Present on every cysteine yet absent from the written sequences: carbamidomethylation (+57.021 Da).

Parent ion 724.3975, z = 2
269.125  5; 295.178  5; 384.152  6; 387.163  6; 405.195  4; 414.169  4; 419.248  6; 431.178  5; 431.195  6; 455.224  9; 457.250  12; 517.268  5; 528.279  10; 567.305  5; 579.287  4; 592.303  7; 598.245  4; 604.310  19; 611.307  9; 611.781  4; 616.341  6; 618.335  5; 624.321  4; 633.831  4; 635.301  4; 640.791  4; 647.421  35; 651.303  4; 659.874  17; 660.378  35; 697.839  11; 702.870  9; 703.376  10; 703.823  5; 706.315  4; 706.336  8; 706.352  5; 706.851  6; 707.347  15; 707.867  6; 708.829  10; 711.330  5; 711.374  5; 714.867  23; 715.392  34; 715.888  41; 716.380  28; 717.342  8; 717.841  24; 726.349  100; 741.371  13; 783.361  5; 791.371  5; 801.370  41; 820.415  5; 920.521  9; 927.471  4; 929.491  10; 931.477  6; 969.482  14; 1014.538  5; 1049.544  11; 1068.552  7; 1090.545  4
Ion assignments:
ion	m/z
b2-NH3+	269.125
b4+	528.279
y5+	647.421
y11++	659.874
precursor-H2O++	715.392
precursor-NH3++	715.888
b7-H2O+	783.361
b7+	801.370
y8+	920.521
y9+	1049.544
Potential peptides:
* ERIEGTDLVFLR: 90%
Modified residues: none | Molecular formula: C64H106N18O20 | Mass error: -1.8 ppm | Matched intensity: 28% | Bonds covered: 4 of 11 | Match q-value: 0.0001 | Observed mass: 1446.780 Da | Stretches of unproven order: R2-I3, G5-D7, L8-R12

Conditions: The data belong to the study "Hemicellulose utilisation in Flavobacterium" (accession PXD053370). Taxonomy: Flavobacterium sp. F52. Recorded for this sample: strain: DSM2064 (UW101); material: whole cells; medium: minimal A medium with xyloglucan. Enzyme: trypsin. MS/MS acquired on Orbitrap Fusion.